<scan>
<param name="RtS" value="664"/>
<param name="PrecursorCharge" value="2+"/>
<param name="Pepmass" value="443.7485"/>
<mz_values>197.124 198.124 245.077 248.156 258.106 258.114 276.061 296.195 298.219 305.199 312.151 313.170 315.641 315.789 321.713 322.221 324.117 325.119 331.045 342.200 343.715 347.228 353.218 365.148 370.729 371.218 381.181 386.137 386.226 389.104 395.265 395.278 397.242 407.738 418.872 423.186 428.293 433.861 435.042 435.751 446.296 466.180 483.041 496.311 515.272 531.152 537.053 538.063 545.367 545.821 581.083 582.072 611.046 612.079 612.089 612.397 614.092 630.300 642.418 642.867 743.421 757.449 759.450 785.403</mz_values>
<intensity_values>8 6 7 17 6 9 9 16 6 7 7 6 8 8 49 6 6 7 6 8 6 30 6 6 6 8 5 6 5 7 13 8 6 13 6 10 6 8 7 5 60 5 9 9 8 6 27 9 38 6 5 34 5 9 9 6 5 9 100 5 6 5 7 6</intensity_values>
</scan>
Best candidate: EDPVVVTK [almost certain]
Elemental formula: C39H67N9O14
Precursor mass error: +1.9 ppm
Matched intensity: 46%
Backbone bonds with an ion: 5 of 7
Protein: Junction plakoglobin (Jup, Q02257)
Protein positions: 154-161
Species: Mus musculus
Annotation: 245.077: b(2), 296.195: int(PVV), 321.713: y(6)^2, 324.117: b(3)-H2O, 347.228: y(3), 395.265: int(PVVV), 423.186: b(4)-H2O, 428.293: y(4)-H2O, 446.296: y(4), 496.311: int(PVVVT), 545.367: y(5), 642.418: y(6), 757.449: y(7)

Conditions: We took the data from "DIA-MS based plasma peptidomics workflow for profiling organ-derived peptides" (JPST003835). Sample from Mus musculus. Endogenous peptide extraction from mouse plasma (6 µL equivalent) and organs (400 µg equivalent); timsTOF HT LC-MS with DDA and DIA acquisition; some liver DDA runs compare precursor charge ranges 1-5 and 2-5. The sample: material: kidney; extract: endogenous peptide extract. Digestion: none; peptides measured without protease treatment. MS instrument: timsTOF HT.